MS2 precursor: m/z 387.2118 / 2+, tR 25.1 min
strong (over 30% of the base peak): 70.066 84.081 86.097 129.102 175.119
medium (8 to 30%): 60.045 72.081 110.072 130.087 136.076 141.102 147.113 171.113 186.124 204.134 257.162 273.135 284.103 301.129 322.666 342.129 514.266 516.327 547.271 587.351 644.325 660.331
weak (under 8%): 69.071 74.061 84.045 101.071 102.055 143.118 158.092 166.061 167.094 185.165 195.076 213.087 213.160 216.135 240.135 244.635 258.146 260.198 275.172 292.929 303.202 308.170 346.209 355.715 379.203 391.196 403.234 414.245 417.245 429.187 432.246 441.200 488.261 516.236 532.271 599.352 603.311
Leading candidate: IGADAAQK
Match confidence: 0.99
Modified residues: none
Error: +1.5 ppm
Share of listed intensity explained: 47%
From protein: Mediator of RNA polymerase II transcription subunit 8 (MED8, Q96G25)
Protein's organism: Homo sapiens
Precursor neutral mass: 772.409 Da
Order taken from the database: none
Fragment matches: 84.045 (Imm-Q-NH3) | 84.081 (Imm-K-NH3) | 86.097 (Imm-L/I) | 101.071 (Imm-Q) | 129.102 (y1-H2O) | 130.087 (y1-NH3) | 143.118 (a2) | 147.113 (y1) | 171.113 (b2) | 257.162 (y2-H2O) | 258.146 (y2-NH3) | 275.172 (y2) | 346.209 (y3) | 417.245 (y4) | 514.266 (y5-H2O) | 532.271 (y5) | 603.311 (y6) | 660.331 (y7)

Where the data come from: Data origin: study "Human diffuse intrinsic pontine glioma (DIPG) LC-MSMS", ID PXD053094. The biological source of the sample is Homo sapiens. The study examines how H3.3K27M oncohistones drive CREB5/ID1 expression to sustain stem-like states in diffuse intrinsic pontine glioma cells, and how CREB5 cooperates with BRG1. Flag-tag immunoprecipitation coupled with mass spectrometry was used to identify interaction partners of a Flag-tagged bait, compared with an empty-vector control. Sample details: material: anti-Flag immunoprecipitate from whole-cell lysate; extract: Flag affinity pull-down, SDS-PAGE gel bands. The digestion used trypsin. Fragmentation by HCD; spectra measured on Q Exactive HF.